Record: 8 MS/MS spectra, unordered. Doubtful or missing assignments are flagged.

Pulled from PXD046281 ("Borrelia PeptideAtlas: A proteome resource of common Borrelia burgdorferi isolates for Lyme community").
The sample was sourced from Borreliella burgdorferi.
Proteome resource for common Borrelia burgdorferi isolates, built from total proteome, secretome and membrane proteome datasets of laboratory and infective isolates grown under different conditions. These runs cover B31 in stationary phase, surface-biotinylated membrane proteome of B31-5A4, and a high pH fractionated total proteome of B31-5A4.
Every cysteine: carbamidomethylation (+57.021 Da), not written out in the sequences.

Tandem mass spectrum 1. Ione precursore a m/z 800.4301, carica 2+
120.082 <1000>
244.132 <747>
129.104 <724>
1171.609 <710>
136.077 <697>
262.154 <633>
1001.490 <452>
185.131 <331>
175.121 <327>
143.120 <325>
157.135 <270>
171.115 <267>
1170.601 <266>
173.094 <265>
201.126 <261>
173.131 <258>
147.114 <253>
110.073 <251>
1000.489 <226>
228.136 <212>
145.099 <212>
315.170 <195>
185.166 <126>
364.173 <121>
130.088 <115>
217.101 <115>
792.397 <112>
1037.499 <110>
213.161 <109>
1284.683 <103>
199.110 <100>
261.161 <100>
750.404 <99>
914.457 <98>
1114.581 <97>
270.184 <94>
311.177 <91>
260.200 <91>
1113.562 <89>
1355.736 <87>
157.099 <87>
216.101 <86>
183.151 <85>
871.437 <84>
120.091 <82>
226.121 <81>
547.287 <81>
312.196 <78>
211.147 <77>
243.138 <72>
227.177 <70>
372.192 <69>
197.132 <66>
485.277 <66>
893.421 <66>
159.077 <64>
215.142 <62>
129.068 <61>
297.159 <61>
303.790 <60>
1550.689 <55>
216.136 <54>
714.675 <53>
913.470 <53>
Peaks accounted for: no assignments
Best candidate: no peptide assigned

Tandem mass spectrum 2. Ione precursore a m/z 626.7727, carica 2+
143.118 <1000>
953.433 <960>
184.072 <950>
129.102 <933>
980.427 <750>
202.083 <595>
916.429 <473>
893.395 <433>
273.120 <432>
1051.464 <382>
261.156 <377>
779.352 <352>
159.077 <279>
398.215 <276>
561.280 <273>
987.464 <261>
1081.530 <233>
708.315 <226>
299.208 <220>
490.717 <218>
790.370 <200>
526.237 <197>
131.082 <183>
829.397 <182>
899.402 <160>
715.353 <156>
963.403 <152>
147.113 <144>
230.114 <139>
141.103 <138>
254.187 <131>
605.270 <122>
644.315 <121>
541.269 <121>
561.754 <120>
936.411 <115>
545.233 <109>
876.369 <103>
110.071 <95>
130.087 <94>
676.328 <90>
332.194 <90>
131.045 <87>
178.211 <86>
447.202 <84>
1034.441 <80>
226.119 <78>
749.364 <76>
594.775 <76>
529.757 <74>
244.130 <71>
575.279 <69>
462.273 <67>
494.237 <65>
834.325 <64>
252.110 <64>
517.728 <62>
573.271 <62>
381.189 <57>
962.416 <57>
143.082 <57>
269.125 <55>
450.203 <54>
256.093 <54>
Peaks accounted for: 110.071 = imm H, 129.102 = y1-H2O, 130.087 = y1-NH3, 147.113 = y1, 230.114 = AAS internal, 244.130 = a3, 261.156 = y2, 273.120 = ASN internal, 381.189 = y3-NH3, 398.215 = y3, 447.202 = y7^2, 490.717 = y8^2, 494.237 = y9-CH4SO^2, 517.728 = y9-NH3^2, 526.237 = y9^2, 529.757 = y10-CH4SO^2, 561.280 = y4, 561.754 = y10^2, 644.315 = y5-CH4SO, 708.315 = y5, 715.353 = y6-CH4SO, 779.352 = y6, 829.397 = y7-CH4SO, 876.369 = y7-NH3, 893.395 = y7, 916.429 = y8-CH4SO, 962.416 = y8-H2O, 963.403 = y8-NH3, 980.427 = y8, 987.464 = y9-CH4SO, 1034.441 = y9-NH3, 1051.464 = y9
Best candidate: (ac)-SAASNAM(ox)YHNK at M+1 (0.90)
PTMs: acetylation on the N-terminus and oxidation on M7; Calculated mass: 1250.5350 Da; Bond coverage: 10 of 10

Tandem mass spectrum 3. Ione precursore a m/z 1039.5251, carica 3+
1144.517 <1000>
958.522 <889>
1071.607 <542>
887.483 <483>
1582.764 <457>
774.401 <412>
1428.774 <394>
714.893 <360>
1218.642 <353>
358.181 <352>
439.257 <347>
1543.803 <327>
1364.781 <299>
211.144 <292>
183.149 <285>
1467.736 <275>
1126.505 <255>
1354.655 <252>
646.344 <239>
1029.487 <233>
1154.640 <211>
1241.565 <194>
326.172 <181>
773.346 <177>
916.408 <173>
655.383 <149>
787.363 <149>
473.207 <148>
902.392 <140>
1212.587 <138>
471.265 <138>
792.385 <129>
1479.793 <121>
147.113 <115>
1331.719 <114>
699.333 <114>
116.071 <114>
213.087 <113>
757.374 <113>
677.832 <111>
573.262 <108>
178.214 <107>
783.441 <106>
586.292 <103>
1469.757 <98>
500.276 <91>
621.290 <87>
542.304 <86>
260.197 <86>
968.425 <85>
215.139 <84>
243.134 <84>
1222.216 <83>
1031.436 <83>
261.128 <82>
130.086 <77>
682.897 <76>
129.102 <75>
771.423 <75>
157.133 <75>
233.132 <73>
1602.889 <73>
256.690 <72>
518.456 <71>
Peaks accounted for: no assignments
Best candidate: not identified

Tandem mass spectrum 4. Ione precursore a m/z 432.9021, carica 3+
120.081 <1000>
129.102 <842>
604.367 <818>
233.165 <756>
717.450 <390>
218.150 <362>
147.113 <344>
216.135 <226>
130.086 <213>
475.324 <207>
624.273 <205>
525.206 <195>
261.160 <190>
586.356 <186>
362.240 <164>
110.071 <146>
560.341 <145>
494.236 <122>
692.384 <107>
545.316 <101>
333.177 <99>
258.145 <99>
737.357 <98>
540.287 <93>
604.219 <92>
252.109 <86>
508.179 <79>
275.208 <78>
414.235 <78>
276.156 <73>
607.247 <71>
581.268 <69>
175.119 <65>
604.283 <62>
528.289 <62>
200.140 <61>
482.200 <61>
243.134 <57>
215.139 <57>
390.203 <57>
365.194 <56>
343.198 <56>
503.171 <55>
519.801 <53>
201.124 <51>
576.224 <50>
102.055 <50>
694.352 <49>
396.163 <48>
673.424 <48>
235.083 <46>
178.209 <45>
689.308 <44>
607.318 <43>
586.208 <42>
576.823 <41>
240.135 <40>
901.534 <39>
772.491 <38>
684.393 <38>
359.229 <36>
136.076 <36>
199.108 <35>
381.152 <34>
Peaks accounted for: 102.055 = imm E, 110.071 = imm H, 129.102 = y1-H2O, 130.086 = y1-NH3, 147.113 = y1, 200.140 = y2-H2O, 201.124 = y2-NH3, 218.150 = y2, 333.177 = y3, 343.198 = KVD internal, 414.235 = y4-H2O, 519.801 = y9^2, 560.341 = y5, 673.424 = y6, 737.357 = b6, 772.491 = y7, 901.534 = y8
Best candidate: (ac)-TN(deam)HEVIKVDAK (0.90)
PTMs: acetylation on the N-terminus and deamidation on N2; Calculated mass: 1295.6721 Da; Bond coverage: 8 of 10

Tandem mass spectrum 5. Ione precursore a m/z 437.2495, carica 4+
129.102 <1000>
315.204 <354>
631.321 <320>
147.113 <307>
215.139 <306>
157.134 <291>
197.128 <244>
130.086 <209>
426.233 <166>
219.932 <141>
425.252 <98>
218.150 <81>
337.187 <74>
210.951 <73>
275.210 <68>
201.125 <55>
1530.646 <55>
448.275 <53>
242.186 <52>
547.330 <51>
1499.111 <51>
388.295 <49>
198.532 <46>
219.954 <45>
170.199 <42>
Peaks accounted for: no assignments
Best candidate: unknown

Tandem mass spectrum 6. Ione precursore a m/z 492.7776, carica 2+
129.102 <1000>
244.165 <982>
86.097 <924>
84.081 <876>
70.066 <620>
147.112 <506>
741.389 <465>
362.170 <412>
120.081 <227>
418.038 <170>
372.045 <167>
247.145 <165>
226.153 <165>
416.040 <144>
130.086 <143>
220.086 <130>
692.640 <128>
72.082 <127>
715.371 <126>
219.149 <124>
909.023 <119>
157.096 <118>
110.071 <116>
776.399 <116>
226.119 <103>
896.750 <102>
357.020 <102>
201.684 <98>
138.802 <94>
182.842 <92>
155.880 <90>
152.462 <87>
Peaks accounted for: no assignments
Best candidate: unassigned

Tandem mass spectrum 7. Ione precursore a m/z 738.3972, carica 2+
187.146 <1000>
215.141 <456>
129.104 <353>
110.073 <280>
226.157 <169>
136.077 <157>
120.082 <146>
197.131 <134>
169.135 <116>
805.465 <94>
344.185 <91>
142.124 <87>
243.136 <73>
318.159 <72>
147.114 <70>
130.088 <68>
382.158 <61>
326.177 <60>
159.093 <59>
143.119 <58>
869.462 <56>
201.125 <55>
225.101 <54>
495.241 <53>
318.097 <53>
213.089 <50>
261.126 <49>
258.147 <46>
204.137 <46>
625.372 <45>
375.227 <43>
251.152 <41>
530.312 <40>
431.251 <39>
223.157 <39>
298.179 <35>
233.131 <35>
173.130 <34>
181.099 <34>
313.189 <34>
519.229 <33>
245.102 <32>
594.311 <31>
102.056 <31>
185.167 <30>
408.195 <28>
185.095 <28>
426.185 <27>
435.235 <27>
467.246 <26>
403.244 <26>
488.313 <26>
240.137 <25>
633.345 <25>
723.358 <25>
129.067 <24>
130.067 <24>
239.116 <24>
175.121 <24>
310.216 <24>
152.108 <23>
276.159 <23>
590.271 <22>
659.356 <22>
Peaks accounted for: no assignments
Best candidate: no peptide assigned

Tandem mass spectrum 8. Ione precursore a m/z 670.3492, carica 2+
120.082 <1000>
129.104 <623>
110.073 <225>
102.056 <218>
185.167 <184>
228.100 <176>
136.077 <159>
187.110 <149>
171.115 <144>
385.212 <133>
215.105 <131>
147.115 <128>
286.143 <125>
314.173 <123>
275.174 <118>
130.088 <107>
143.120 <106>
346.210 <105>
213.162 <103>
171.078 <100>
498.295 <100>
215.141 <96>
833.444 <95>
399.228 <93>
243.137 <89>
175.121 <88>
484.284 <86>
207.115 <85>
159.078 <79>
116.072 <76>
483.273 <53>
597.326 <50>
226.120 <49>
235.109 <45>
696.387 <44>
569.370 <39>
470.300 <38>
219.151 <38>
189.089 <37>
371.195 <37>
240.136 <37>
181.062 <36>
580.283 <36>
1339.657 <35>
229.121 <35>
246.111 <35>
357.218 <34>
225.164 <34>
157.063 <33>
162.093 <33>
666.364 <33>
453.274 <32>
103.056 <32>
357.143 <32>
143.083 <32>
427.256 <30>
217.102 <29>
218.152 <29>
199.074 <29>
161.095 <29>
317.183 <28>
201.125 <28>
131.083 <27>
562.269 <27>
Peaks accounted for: no assignments
Best candidate: no reliable match